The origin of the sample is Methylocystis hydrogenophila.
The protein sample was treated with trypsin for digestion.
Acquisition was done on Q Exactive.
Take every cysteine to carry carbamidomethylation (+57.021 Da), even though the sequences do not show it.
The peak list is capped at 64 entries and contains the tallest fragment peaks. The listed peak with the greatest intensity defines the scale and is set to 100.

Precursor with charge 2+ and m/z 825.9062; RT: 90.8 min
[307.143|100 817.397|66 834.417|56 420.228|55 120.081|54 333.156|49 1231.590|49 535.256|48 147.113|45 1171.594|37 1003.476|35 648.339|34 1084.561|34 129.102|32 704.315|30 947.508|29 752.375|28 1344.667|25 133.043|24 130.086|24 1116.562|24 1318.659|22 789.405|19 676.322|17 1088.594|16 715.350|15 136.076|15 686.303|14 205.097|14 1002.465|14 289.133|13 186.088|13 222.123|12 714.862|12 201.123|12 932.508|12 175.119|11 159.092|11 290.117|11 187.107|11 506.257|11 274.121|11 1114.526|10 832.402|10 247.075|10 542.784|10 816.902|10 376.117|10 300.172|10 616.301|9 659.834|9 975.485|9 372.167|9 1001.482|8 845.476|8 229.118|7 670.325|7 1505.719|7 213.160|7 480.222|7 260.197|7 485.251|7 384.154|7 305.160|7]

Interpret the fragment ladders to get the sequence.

The precursor is at m/z 825.9062, its charge is 2+, and its neutral mass is 1649.798 Da.

y fragments, read from the C-terminus, starting with one water and one proton (19.018):
y1 147.113: +128.095 = K
y2 307.143: +160.030 = C(+57.02)
y3 420.228: +113.085 = L/I
y4 535.256: +115.028 = D
y5 648.339: +113.083 = L/I
y6 834.417: +186.078 = W
y7 947.508: +113.091 = L/I
y8 1084.561: +137.053 = H
y9 1171.594: +87.033 = S
y10 1318.659: +147.065 = F
From the last y ion to the whole peptide (MH+): 332.15 = a gap that this step does not resolve

b fragments, read from the N-terminus, starting with one proton (1.007):
b2 205.097: +204.090 = a gap (could be F + G, in either order)
b3 333.156: +128.059 = Q
b4 480.222: +147.066 = F
b6 704.315: +224.093 = a gap (could be H + S, in either order)
b7 817.397: +113.082 = L/I
b8 1003.476: +186.079 = W
b9 1116.562: +113.086 = L/I
b10 1231.590: +115.028 = D
b11 1344.667: +113.077 = L/I
Step from the last b ion to MH+ less water: 288.13 = a gap (could be C(+57.02) + K, in either order)

What the steps support is {204.090}QFSHLWLDLCK; they leave the rest open. L is written for L/I.

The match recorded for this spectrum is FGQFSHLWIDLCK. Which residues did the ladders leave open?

FG weighs 204.090, for the gap of 204.090.
Whole peptide: calculated 1649.802 Da, measured 1649.798.

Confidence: high
Assignments:
y1 147.113
y2 307.143
y3 420.228
y4 535.256
y5 648.339
y6 834.417
y7 947.508
y8 1084.561
y8++ 542.784
y9 1171.594
y10 1318.659
y10++ 659.834
y12++ 752.375
b2 205.097
b3 333.156
b4 480.222
b6 704.315
b7 817.397
b8 1003.476
b9 1116.562
b10 1231.590
b10++ 616.301
b11 1344.667
y1-H2O 129.102
y1-NH3 130.086
y2-H2O 289.133
y2-NH3 290.117
y11-H2O++ 714.862
y11-NH3++ 715.350
b6-H2O 686.303
a3 305.160
a6 676.322
a7 789.405
a8 975.485
p-H2O++ 816.902
internal-GQ 186.088
internal-ID-CO 201.123
internal-ID 229.118
internal-LC 274.121
internal-LW 300.172
internal-FSH 372.167
internal-FSHL 485.251
immonium F 120.081
immonium C(cam) 133.043
immonium W 159.092